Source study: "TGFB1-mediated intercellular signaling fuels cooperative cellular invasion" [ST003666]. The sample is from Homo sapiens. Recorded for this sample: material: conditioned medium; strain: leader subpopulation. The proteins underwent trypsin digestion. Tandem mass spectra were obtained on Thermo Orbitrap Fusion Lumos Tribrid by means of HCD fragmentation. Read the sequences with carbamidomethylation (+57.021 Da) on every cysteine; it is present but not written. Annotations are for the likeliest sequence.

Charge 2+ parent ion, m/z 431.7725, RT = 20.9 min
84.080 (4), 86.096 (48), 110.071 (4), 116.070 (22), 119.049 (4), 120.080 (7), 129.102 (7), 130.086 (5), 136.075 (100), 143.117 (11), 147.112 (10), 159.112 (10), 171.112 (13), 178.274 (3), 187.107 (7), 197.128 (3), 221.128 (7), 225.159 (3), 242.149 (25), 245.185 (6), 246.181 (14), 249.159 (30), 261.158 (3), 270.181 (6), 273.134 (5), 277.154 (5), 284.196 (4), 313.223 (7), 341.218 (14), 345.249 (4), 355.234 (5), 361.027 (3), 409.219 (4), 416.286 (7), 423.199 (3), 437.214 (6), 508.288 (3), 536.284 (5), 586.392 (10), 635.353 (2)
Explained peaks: y1 +K 147.112 | y2 +V 246.181 | y3 +V 345.249 | y4 +A 416.286 | y6 +AV 586.392 | b2 +YL 277.154 | y1-H2O 129.102 | y1-NH3 130.086 | a2 249.159 | internal AV-CO 143.117 | internal AV 171.112 | internal AVA 242.149 | internal VAV 270.181 | internal LAV 284.196 | internal AVAV 341.218 | internal LAVA 355.234 | Imm-K-NH3 84.080 | Imm-L/I 86.096 | Imm-Y 136.075
Top hit: YLAVAVVK 0.99
Intensity explained: 74%
Cleavages seen: 5 of 7
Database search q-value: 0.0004
Source protein: Serotransferrin (TF, Q29443)
Residues: 449-456
Measured neutral mass: 861.530 Da
Residues the ladder does not order: Y1-L2, A3-V4